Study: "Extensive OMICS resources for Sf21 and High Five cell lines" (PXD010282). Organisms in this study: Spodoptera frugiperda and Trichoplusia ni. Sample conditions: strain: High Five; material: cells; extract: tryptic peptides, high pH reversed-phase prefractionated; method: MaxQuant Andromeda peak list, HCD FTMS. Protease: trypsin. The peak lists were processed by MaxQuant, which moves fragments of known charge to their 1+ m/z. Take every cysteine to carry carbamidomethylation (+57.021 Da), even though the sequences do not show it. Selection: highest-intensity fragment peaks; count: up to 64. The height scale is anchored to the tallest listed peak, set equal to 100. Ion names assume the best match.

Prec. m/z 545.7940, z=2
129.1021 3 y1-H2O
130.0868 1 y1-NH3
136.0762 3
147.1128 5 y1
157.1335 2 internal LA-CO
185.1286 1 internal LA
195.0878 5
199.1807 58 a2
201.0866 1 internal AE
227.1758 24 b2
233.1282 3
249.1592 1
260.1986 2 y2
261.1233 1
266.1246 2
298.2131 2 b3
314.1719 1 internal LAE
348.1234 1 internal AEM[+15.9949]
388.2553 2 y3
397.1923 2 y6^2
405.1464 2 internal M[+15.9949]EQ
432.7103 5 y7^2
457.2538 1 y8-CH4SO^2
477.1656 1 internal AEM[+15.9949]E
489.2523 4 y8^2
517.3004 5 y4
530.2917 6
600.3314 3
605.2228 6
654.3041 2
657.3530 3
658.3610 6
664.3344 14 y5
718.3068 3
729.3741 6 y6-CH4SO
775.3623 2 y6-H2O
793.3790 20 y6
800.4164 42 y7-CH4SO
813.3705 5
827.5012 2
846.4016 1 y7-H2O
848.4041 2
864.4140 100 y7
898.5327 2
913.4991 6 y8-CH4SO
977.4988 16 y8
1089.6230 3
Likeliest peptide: LLAEM[+15.9949]EQIK, probability 99%
Modified residues: oxidation on M5
Chemical formula: C47H83N11O16S
Calculated monoisotopic mass: 1089.5740 Da
Precursor error: -0.5 ppm
Intensity explained: 85%
Bond coverage: 8 of 8
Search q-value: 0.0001
Observed mass: 1089.573 Da
Order not shown by the fragments: none